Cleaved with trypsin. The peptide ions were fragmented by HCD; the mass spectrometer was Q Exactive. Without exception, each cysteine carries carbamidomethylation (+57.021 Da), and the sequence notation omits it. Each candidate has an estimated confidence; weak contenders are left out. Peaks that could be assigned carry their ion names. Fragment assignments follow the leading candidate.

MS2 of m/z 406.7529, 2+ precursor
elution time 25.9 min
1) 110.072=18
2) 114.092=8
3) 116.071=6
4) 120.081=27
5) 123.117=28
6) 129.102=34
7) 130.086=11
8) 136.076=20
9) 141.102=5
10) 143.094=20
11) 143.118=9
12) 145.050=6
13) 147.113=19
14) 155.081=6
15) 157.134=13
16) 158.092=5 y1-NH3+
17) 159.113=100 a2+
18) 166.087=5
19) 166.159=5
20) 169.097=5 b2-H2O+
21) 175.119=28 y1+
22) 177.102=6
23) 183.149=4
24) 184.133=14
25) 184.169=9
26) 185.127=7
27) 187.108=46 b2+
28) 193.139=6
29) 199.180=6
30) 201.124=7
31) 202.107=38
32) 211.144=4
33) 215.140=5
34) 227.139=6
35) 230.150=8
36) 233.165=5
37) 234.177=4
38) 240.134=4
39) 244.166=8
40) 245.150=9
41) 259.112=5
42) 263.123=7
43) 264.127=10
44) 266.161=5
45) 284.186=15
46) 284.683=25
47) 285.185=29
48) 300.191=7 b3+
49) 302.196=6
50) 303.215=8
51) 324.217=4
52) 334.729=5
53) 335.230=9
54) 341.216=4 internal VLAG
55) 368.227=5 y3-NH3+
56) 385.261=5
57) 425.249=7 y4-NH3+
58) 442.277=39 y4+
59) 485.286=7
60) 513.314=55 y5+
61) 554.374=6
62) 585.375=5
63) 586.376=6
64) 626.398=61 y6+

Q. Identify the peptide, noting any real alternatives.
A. SVLAGPLR
Est. probability: 0.99
Lower-ranked matches: none

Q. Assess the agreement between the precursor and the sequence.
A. The computed m/z is 406.7531; the error is therefore -0.4 ppm.

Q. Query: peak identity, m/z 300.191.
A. m/z 300.191 is assigned as b3+, that is, the first 3 residues (SVL), charge 1+.

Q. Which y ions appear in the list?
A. y1, y4, y5 and y6.

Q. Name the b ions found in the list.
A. b2 and b3.